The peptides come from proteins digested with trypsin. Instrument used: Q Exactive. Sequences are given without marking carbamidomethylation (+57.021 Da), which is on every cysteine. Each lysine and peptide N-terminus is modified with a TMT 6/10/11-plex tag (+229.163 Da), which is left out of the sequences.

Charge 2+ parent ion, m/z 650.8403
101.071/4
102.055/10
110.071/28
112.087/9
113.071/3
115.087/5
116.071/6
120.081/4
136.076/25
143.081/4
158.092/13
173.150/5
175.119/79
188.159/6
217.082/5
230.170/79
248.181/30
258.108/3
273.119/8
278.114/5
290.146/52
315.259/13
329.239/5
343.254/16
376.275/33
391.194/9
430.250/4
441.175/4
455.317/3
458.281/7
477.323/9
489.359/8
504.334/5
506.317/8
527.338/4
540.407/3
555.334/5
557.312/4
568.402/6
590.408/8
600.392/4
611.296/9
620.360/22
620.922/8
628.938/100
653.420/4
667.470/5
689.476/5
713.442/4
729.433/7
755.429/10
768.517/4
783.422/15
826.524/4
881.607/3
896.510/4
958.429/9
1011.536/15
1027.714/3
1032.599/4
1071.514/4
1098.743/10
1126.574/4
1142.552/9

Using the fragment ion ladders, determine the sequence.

Since the precursor at m/z 650.8403 has charge 2+, its neutral mass is 1299.666 Da.

y series, C-terminal residue first, counted from water plus a proton (19.018):
y1 175.119: +156.101 = R
y2 290.146: +115.027 = D
y? 958.429: +668.283 = an unread stretch
Delta mass, final y ion to intact peptide (MH+): 342.24 = L/I with the terminal +229.16

b-ion series, N-terminus onward, starting at 1.007 (a proton):
b1 343.254: +342.247 = L/I with the terminal +229.16
b2 506.317: +163.063 = Y
b3 620.360: +114.043 = N
b4 783.422: +163.062 = Y
b5 896.510: +113.088 = L/I
b6 1011.536: +115.026 = a gap consistent with D
From the final b ion to the whole peptide (MH+ minus water): 271.13 = perhaps D + R (order unknown)

Sequence with mass gaps: LYNYL(115.026 Da)DR. I and L are not distinguished.

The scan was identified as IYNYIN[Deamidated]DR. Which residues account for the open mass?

- N[Deamidated]: calculated 115.027, observed 115.026
Peptide mass: 1299.666 Da (calculated).

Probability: 99%
Fragment matches: 175.12: y(1), 290.15: y(2), 958.43: y(7), 343.25: b(1), 506.32: b(2), 620.36: b(3), 783.42: b(4), 896.51: b(5), 1011.54: b(6), 158.09: y(1)-17, 273.12: y(2)-17, 315.26: a(1), 755.43: a(4), 391.19: internal-NYI, 441.18: internal-YNY, 112.09: imm(R-17), 136.08: imm(Y), 230.17: whole tag